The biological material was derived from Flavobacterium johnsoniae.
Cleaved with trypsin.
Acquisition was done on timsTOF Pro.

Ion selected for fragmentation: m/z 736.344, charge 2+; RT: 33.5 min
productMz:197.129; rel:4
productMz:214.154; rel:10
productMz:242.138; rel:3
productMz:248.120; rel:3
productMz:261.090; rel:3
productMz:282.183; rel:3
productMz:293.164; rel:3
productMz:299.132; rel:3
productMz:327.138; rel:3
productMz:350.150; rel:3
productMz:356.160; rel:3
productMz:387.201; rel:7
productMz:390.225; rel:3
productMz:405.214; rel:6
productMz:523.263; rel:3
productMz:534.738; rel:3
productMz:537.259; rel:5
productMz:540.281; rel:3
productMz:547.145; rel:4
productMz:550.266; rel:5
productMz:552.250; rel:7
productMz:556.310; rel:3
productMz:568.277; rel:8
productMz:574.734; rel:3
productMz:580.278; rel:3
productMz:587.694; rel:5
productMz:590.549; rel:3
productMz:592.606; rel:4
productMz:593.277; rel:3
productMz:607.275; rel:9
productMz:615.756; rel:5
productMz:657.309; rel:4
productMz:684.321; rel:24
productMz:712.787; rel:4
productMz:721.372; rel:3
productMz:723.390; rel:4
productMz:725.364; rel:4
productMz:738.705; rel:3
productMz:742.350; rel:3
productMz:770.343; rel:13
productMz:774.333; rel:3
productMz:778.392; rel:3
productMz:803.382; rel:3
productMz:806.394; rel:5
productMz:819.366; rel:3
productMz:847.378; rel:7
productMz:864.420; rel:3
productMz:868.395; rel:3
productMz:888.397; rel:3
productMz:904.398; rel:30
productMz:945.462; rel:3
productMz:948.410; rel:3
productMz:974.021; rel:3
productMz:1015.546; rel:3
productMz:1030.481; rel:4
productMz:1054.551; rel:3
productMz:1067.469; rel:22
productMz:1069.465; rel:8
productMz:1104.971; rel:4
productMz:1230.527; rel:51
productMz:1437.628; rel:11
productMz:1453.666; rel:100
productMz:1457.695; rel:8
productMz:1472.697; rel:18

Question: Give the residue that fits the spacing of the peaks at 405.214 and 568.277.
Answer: Between the peaks lies a gap of 163.063, matching tyrosine (Y), for which the residue mass is 163.063.

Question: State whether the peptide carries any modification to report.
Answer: Nope.

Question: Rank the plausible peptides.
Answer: QIYYGYFSSDTK
Estimated confidence: confident
Also possible: none

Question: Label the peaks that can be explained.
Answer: {"214.154": "a2", "387.201": "b3-H2O", "405.214": "b3", "537.259": "y5", "540.281": "a4", "550.266": "b4-H2O", "568.277": "b4", "684.321": "y6", "770.343": "b6-H2O", "847.378": "y7", "904.398": "y8", "1067.469": "y9", "1230.527": "y10"}

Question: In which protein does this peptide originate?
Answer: Copper homeostasis protein (Lipoprotein) (SAMN05444388_11276, A0A1M5TX98), residues 126 to 137.

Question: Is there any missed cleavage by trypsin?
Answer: It has none.

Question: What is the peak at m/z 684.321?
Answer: Identity of m/z 684.321: y6 - the last 6 residues (FSSDTK), charge 1+.